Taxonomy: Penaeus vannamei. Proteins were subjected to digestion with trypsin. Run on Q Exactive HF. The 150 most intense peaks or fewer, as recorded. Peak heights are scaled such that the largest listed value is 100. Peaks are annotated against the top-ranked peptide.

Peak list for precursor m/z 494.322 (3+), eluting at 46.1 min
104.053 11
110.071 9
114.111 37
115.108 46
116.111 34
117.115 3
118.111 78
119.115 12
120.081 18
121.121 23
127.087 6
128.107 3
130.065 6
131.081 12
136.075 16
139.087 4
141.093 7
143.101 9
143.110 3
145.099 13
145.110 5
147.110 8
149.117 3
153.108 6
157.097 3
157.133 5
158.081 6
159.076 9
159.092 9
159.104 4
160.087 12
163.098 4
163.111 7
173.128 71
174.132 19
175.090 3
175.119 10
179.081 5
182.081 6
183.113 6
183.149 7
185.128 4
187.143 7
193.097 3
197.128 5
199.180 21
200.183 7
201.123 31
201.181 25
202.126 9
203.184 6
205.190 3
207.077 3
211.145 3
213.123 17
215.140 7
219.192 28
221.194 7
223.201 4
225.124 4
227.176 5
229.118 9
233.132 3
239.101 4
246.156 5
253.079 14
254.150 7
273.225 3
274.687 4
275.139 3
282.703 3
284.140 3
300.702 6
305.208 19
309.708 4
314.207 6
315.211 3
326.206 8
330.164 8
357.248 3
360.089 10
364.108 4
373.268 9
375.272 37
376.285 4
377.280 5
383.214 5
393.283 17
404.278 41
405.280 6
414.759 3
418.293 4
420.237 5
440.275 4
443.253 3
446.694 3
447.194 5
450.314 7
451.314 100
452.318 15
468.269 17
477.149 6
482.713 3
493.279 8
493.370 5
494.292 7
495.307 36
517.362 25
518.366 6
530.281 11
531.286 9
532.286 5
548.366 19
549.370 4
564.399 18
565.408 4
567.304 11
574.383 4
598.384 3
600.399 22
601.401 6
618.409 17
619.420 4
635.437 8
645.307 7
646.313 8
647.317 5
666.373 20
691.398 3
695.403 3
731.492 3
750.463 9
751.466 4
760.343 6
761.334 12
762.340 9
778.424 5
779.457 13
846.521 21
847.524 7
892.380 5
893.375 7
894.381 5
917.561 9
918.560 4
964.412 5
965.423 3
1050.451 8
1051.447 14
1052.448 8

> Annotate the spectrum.
451.31 (y1 +K[iTRAQ8plex]) | 564.40 (y2 +I) | 282.70 (y2^2) | 635.44 (y3 +A) | 750.46 (y4 +D) | 404.28 (b1 +[iTRAQ8plex]-V) | 517.36 (b2 +L) | 618.41 (b3 +T) | 731.49 (b4 +L) | 846.52 (b5 +D) | 917.56 (b6 +A) | 309.71 (y3-NH3^2) | 600.40 (b3-H2O) | 376.29 (a1) | 330.16 (internal-TLD) | 305.21 (whole tag) | 114.11 (reporter) | 115.11 (reporter) | 116.11 (reporter) | 117.12 (reporter) | 118.11 (reporter) | 119.12 (reporter) | 121.12 (reporter) | 405.28 (b1 M+1) | 452.32 (y1 M+1) | 518.37 (b2 M+1) | 565.41 (y2 M+1) | 601.40 (b3-H2O M+1) | 751.47 (y4 M+1) | 847.52 (b5 M+1) | 918.56 (b6 M+1)

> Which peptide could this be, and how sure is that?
{"[iTRAQ8plex]-VLTLDAIK[iTRAQ8plex]": "99%"}

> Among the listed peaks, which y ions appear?
y1, y2, y3 and y4.

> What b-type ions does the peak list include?
b1, b2, b3, b4, b5 and b6.